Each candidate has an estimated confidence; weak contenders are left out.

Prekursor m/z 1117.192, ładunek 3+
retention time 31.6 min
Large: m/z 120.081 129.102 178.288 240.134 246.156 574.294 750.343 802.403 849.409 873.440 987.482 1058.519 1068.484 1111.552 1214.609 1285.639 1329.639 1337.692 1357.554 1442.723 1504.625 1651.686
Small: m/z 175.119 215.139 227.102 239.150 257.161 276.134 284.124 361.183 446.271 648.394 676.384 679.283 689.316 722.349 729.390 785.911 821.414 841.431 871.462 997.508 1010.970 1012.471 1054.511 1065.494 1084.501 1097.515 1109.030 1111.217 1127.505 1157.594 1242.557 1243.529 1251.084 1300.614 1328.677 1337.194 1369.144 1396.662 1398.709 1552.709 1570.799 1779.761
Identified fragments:
* 175.12 = y1 +R
* 246.16 = y2 +A
* 361.18 = y3 +D
* 574.29 = y5 +NV
* 689.32 = y6 +D
* 802.40 = y7 +L
* 873.44 = y8 +A
* 987.48 = y9 +N
* 1058.52 = y10 +A
* 1157.59 = y11 +V
* 1214.61 = y12 +G
* 1329.64 = y13 +D
* 1442.72 = y14 +L
* 1570.80 = y15 +K
* 785.91 = y15++
* 1054.51 = y19++
* 1251.08 = y22++ +YDD
* 1300.61 = y23++ +V
* 1369.14 = y24++ +H
* 750.34 = b7
* 849.41 = b8 +V
* 1012.47 = b9 +Y
* 1127.51 = b10 +D
* 1357.55 = b12 +DD
* 679.28 = b12++
* 1504.63 = b13 +F
* 1651.69 = b14 +F
* 1779.76 = b15 +Q
* 1010.97 = b17++ +KL
* 1068.48 = b18++ +D
* 1552.71 = b28++
* 841.43 = y16-NH3++
* 1242.56 = y22-NH3++
* 129.10 = a2
* 722.35 = a7
* 821.41 = a8
* 227.10 = PE internal
* 257.16 = QK internal
* 276.13 = FQ internal
* 284.12 = GPE internal
* 120.08 = imm F
First choice: VGPETEHVYDDDFFQKLDGVANALDNVDAR
Confidence: 0.99
Alternative assignments: none in contention
Modifications: none
Bonds covered: 23 of 29
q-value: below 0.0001
Protein: Ubiquitin-like modifier-activating enzyme 1 Y (Uba1y, P31254)
Position in protein: 551-580
Organism: Mus musculus

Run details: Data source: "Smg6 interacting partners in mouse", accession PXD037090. The sample was taken from Mus musculus. Conditions of this sample: material: chromatoid body from testis; genotype: control (Smg6 floxed, Ngn3-Cre negative); extract: DDX4 immunoprecipitation (chromatoid body isolation). Digestion was done with trypsin. Measured on LTQ Orbitrap Elite (HCD).